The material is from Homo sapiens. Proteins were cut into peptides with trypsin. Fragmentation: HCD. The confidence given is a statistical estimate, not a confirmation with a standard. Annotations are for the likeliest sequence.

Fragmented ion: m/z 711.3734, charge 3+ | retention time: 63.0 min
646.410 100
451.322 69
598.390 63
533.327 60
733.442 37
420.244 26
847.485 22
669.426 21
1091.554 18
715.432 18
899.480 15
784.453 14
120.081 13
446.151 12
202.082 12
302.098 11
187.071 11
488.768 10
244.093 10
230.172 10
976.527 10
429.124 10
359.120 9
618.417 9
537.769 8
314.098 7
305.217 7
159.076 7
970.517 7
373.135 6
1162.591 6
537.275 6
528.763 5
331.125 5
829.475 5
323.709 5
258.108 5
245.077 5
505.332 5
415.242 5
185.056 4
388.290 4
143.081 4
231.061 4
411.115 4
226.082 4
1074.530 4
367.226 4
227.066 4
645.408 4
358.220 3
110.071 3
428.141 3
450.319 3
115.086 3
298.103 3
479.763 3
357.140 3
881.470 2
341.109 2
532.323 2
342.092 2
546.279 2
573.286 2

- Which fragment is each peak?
  y_1	451.322
y_2	598.390
y_3	669.426
y_4	784.453
y_5	899.480
y_6	970.517
b_1	420.244
b_2	533.327
b_3	646.410
b_4	733.442
b_5	847.485
b_6	976.527
b_7	1091.554
b_8	1162.591
y_5-H2O	881.470
b_4-H2O	715.432
b_5-H2O	829.475
b_7-NH3	1074.530
a_2	505.332
a_3	618.417
internal AA-CO	115.086
internal AA	143.081
internal DA-CO	159.076
internal DA	187.071
internal SN	202.082
internal NE-H2O	226.082
internal ED-H2O	227.066
internal DD	231.061
internal NE	244.093
internal ED	245.077
internal DAA	258.108
internal ADD	302.098
internal SNE	331.125
internal NED-H2O	341.109
internal NED	359.120
internal DAAD	373.135
internal SNED	446.151
F immonium	120.081
whole tag	305.217

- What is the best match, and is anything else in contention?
  (+304.21)-DLLSNEDAADDAFK(+304.21) 99%

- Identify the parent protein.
  Sodium-dependent neutral amino acid transporter B(0)AT2 (SLC6A15, Q9H2J7), residues 22 to 35.

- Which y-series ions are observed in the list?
  y1, y2, y3, y4, y5 and y6.

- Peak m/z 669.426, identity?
  The ion y_3 accounts for m/z 669.426: the last 3 residues (AFK), charge 1+.